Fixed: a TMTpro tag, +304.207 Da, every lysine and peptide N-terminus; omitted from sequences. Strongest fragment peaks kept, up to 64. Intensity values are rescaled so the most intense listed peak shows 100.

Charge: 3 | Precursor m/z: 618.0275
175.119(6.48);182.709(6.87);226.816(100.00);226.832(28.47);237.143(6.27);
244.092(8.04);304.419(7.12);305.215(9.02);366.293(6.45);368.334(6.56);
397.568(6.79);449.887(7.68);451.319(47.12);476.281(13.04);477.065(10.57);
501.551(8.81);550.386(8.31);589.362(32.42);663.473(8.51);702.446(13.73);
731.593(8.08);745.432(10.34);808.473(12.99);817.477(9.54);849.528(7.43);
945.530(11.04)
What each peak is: 451.319 y(1) +K; 808.473 y(4) +EDL; 476.281 b(2) +GN; 589.362 b(3) +L; 702.446 b(4) +I; 817.477 b(5) +D; 945.530 b(6) +Q; 305.215 intact tag
Proposed peptide: GNLIDQVEDLK (99%)
Modified residues: only the fixed ones
Calculated monoisotopic mass: 1851.0599 Da
Error: +0.4 ppm
Share of listed intensity explained: 37%
Backbone bonds with an ion: 7 of 10
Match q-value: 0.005
Protein match: DNA recombination protein rmuC (Bd0545, Q6MQC9)
Organism: Bdellovibrio bacteriovorus
Order taken from the database: G1-N2, E8-L10

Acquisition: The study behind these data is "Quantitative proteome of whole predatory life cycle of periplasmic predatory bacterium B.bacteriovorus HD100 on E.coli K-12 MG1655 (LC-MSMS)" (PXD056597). Taxonomy: Bdellovibrio bacteriovorus HD100. The sample: strain: HD100 and K-12 MG1655; material: cell pellet; genotype: wild type; medium: Ca/HEPES buffer. The digesting enzyme was trypsin. Instrument = Orbitrap Fusion Lumos.